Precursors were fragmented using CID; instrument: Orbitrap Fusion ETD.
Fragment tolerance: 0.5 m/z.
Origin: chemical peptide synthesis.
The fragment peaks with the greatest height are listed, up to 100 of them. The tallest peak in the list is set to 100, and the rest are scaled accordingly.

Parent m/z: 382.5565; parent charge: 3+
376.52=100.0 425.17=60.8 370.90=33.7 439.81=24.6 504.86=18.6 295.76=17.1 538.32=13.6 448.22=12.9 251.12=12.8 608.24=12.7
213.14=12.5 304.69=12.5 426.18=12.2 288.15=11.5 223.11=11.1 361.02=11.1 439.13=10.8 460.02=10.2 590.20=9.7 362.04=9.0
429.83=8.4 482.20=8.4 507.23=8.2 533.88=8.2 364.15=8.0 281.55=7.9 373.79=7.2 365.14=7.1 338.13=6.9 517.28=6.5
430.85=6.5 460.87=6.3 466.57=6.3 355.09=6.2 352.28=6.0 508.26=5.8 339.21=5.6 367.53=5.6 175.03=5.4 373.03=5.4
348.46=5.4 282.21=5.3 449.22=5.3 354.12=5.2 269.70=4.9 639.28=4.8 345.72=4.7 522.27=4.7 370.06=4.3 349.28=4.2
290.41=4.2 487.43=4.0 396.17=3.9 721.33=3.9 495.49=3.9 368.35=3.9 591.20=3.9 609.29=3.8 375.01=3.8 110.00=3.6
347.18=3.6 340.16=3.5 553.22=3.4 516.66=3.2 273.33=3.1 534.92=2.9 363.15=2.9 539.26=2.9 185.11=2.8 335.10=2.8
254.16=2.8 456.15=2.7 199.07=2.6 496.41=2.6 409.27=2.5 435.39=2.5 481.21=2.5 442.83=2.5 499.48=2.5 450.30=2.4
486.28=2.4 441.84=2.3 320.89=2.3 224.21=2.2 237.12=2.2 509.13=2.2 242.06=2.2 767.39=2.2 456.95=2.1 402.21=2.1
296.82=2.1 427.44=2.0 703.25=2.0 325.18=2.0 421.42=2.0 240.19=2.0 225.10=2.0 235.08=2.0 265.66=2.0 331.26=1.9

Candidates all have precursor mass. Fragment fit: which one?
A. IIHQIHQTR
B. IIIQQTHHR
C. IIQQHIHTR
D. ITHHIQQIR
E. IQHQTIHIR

Option E: IQHQTIHIR. Match counts for b and y ions: 6 for A, 8 for B, 8 for C, 7 for D and 18 for E.

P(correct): 99%
Annotated peaks: imm(H) 110.00, y1 175.03, y3++ 213.14, b2 242.06, y2 288.15, b5-H2O++ 295.76, b5++ 304.69, b6++ or b3-H2O 361.02, prec-H2O+++ 376.52, y3 425.17, y3 isotope 426.18, b7++ 429.83, b4 507.23, y4 538.32, y4 isotope 539.26, b5 608.24, b5 isotope 609.29, y5 639.28, b6 721.33, y6 767.39